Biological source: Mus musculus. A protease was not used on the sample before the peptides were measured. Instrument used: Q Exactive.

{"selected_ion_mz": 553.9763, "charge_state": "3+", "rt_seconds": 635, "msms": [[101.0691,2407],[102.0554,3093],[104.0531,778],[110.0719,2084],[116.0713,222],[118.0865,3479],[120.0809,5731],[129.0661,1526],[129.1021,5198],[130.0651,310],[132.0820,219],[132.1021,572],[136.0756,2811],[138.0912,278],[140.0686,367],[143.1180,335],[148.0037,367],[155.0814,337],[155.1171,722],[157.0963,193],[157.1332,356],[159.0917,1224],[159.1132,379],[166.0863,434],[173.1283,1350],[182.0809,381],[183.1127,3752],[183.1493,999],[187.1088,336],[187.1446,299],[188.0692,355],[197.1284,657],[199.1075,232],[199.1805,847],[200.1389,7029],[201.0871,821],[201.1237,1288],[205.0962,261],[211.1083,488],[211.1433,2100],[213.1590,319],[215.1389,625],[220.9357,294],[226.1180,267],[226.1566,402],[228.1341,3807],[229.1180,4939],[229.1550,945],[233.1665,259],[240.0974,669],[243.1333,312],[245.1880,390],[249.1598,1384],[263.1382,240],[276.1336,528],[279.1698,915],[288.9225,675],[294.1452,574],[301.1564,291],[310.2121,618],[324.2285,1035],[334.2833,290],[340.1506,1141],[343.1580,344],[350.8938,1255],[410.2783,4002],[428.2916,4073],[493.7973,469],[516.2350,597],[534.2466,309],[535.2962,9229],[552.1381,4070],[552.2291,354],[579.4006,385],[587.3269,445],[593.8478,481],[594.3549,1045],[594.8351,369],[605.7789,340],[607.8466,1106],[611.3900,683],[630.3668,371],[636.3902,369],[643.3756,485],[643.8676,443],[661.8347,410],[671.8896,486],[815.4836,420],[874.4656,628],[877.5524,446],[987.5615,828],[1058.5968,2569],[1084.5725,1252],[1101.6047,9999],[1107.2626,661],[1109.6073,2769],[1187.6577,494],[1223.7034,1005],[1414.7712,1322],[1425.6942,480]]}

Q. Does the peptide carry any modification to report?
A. No, there is none to report.

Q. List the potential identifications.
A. NLDKFRVLDLAEQV
Estimated probability: 99%
Also possible: -

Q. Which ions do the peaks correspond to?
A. imm. E (102.0554); y1+ (118.0865); imm. F (120.0809); a2+ (200.1389); b2-NH3+ (211.1083); b2+ (228.1341); y2-NH3+ (229.1180); b5-NH3++ (301.1564); b3+ (343.1580); b8++ (493.7973); b10++ (607.8466); b11++ (643.3756); b9-NH3+ (1084.5725); b9+ (1101.6047); b12+ (1414.7712)

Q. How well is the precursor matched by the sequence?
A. By calculation the m/z is 553.9737, which means an error of +4.8 ppm.